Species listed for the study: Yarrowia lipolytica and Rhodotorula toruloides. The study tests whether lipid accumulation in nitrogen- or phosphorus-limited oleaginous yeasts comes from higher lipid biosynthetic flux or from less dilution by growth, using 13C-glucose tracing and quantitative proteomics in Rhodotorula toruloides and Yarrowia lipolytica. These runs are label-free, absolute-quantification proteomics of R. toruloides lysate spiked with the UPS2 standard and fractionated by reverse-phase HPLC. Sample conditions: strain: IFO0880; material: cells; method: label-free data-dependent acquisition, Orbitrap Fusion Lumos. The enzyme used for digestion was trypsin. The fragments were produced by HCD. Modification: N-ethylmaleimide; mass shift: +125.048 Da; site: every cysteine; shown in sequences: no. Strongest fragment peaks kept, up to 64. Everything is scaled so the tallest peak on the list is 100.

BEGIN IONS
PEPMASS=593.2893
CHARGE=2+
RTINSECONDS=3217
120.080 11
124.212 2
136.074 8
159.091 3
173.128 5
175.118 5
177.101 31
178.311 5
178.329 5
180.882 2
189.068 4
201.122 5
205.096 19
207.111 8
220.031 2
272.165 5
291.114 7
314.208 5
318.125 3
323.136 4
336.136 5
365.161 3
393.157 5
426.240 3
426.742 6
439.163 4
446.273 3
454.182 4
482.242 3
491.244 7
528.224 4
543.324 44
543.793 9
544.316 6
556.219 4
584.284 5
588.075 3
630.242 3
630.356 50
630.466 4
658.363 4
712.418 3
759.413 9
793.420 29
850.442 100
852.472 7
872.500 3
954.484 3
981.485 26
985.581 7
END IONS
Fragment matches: 120.080 Imm-F, 136.074 Imm-Y, 175.118 y1, 177.101 a2, 189.068 int MG, 205.096 b2, 272.165 y5^2, 318.125 b3-18, 336.136 b3, 365.161 a4, 393.157 b4, 439.163 int MGYS, 446.273 y4, 482.242 y9-18^2, 491.244 y9^2, 528.224 a5, 543.324 y5, 556.219 b5, 584.284 precursor-18^2, 630.356 y6, 793.420 y7, 850.442 y8, 981.485 y9
Proposed peptide: GFMGYSPGTIR, 0.99
Mods: none | Chemical formula: C53H80N14O15S | Theoretical neutral mass: 1184.5648 Da | Precursor mass error: -0.7 ppm | Intensity explained: 75% | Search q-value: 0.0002 | Residues the ladder does not order: G1-F2, G8-I10